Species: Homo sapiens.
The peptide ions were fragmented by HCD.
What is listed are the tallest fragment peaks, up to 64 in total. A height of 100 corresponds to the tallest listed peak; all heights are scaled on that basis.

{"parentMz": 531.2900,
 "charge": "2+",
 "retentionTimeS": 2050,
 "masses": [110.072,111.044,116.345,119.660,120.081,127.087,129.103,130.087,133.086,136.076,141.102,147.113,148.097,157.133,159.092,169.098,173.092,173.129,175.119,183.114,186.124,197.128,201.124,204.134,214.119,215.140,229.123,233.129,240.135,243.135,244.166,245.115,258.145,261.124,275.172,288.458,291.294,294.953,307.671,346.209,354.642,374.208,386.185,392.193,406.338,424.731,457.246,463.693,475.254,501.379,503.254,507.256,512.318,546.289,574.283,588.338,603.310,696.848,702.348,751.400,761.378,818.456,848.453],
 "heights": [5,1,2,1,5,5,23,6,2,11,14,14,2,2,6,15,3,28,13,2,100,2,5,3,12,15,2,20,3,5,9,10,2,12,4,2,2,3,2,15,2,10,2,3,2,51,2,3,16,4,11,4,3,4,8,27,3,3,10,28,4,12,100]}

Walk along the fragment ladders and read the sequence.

With m/z 531.2900 and charge 2+, the precursor has a neutral mass of 1060.565 Da.

The y ions, taken from the C-terminus, build up from water plus a proton (19.018):
y1 147.113: +128.095 = K
y2 275.172: +128.059 = Q
y3 346.209: +71.037 = A
y4 475.254: +129.045 = E
y5 588.338: +113.084 = L/I
y6 751.400: +163.062 = Y
y7 848.453: +97.053 = P
Taking the last y ion from MH+ leaves 213.12 = a gap consistent with G + R, or N + V

These steps get as far as <gap 213.12>PYLEAQK, leaving the gaps open. L = Leu or Ile.

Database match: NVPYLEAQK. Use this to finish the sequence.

213.12 = NV (calculated 213.111)
The peptide's calculated mass is 1060.555 Da.

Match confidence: 99%
Peak identities: y1-H2O = 129.103; y1-NH3 = 130.087; immonium Y = 136.076; y1 = 147.113; a2 = 186.124; int VP = 197.128; b2 = 214.119; int LE-CO = 215.140; y4-H2O++ = 229.123; int PY-CO = 233.129; int LE = 243.135; y2-NH3 = 258.145; int PY = 261.124; y2 = 275.172; y3 = 346.209; int PYL = 374.208; y7++ = 424.731; y4-H2O = 457.246; y4 = 475.254; int PYLE = 503.254; y5 = 588.338; int PYLEAQ = 702.348; y6 = 751.400; y7 = 848.453